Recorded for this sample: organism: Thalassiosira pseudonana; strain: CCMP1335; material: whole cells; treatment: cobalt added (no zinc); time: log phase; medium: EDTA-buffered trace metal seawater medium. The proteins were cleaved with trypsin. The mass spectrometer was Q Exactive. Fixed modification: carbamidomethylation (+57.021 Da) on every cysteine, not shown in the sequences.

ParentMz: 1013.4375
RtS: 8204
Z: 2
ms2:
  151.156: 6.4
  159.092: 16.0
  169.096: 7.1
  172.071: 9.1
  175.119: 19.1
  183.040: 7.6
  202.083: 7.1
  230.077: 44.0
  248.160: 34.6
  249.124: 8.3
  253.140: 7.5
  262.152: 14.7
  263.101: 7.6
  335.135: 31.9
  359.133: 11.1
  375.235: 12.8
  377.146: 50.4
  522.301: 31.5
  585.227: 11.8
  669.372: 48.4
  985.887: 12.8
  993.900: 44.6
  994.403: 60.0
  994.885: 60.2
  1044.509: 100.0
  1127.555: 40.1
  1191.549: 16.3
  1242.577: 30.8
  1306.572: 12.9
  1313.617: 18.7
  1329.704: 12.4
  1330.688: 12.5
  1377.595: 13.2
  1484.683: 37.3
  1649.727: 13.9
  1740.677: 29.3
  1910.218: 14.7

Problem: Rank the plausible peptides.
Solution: NDFTGNADM(+15.99)PYDFFLSR (confidence 0.99)

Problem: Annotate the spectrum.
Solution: 175.12 -> y1; 262.15 -> y2; 375.24 -> y3; 522.30 -> y4; 669.37 -> y5; 1044.51 -> y8; 1191.55 -> y9; 1306.57 -> y10; 1649.73 -> y14; 230.08 -> b2; 377.15 -> b3; 1127.56 -> y9-CH4SO; 1242.58 -> y10-CH4SO; 1313.62 -> y11-CH4SO; 1484.68 -> y13-CH4SO; 359.13 -> b3-H2O; 202.08 -> a2; 172.07 -> internal GN; 249.12 -> internal FT; 263.10 -> internal DF

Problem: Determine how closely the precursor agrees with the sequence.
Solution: The error is +1.5 ppm, given a calculated m/z of 1013.4360.

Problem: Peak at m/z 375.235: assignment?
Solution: m/z 375.235 = y3; the last 3 residues (LSR), charge 1+.

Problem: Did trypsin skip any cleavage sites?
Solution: Count: 0.